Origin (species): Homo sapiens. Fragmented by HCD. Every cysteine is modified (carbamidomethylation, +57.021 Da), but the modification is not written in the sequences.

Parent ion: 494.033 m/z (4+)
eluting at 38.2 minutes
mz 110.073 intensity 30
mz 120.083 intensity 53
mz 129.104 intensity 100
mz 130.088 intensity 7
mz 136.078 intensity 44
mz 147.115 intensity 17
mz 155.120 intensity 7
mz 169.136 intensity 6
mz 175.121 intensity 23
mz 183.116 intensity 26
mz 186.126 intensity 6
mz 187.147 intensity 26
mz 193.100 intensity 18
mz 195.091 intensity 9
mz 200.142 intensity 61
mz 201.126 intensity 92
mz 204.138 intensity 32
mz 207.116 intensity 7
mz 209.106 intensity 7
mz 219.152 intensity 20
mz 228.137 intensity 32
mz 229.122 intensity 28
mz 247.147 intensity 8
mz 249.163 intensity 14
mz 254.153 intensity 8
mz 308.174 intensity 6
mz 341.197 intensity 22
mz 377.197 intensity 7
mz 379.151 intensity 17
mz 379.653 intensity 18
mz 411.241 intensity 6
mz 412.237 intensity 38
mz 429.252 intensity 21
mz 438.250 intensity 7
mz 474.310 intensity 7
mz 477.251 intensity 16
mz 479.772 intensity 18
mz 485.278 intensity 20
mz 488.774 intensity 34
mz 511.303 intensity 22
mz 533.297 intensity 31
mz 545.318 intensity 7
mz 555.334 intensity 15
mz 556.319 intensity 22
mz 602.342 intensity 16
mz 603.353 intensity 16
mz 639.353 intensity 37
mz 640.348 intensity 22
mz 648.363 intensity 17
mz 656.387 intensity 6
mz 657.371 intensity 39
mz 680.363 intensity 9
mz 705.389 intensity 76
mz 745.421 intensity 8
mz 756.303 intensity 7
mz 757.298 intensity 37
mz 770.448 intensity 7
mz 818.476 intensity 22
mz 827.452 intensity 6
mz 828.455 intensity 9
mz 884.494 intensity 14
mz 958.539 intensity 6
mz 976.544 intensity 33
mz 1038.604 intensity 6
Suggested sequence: ISRQATINIGTIGHVAHGK
Probability correct: 0.90
Close rivals: none
Modifications: none | Chemical formula: C85H145N29O25 | Bond coverage: 15 of 18 | Precursor neutral mass: 1972.103 Da
Explained peaks: 147.115 = y1, 204.138 = y2, 341.197 = y3, 412.237 = y4, 511.303 = y5, 648.363 = y6, 705.389 = y7, 818.476 = y8, 976.544 = y10, 488.774 = y10^2+, 545.318 = y11^2+, 602.342 = y12^2+, 201.126 = b2, 485.278 = b4, 556.319 = b5, 657.371 = b6, 770.448 = b7, 884.494 = b8, 129.104 = y1-18, 130.088 = y1-17, 186.126 = y2-18, 958.539 = y10-18, 479.772 = y10-18^2+, 183.116 = b2-18, 639.353 = b6-18, 640.348 = b6-17, 195.091 = internal-GH, 200.142 = internal-IN-28, 209.106 = internal-AH, 228.137 = internal-IN, 308.174 = internal-IGH, 110.073 = imm(H)